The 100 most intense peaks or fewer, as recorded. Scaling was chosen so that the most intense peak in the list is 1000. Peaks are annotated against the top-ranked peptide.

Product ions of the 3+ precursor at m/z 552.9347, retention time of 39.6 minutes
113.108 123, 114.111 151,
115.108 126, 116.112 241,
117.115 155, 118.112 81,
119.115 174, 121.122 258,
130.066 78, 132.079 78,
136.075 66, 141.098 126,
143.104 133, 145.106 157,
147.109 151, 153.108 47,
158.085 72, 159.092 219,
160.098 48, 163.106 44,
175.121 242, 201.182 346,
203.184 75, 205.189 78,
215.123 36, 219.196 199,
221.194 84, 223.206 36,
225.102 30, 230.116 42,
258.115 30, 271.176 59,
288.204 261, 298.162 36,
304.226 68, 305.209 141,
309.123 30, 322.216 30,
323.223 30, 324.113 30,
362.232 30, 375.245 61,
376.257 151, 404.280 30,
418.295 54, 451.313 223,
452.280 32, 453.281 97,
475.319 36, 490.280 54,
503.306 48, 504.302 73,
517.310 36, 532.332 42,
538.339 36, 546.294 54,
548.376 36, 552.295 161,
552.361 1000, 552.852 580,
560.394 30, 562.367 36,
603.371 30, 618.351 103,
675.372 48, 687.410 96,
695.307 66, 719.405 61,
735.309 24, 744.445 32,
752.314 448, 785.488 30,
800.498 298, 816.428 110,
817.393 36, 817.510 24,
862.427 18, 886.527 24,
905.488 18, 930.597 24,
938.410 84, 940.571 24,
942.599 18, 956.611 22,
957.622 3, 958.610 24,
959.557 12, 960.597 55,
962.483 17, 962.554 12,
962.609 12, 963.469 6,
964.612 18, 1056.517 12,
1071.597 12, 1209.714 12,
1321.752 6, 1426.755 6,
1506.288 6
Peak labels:
- 113.108: reporter
- 114.111: reporter
- 115.108: reporter
- 116.112: reporter
- 117.115: reporter
- 118.112: reporter
- 119.115: reporter
- 121.122: reporter
- 159.092: immonium W
- 175.121: y1+
- 271.176: y2-NH3+
- 288.204: y2+
- 376.257: b1+
- 504.302: b2+
- 546.294: y5+
- 618.351: b3+
- 695.307: y6+
- 719.405: b4+
- 735.309: y7-NH3+
- 752.314: y7+
- 905.488: b5+
- 938.410: y8+
- 962.483: b6+
Call: [iTRAQ8plex]-AQNTWGC[Methylthio]GNSLR
Reliability: almost certain
Molecular formula: C61[13C]7H109N22[15N]O21S2
Explained intensity: 35%
Bonds covered: 9 of 11
From protein: Prelamin-A/C (LMNA, P02545)
Taxon: Homo sapiens
Order taken from the database: G8-S10

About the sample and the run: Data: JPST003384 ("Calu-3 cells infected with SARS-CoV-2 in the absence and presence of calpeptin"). Sample from Homo sapiens. Sample conditions: strain: Calu-3; material: cells. The peptides come from proteins digested with trypsin. The instrument was TripleTOF 5600.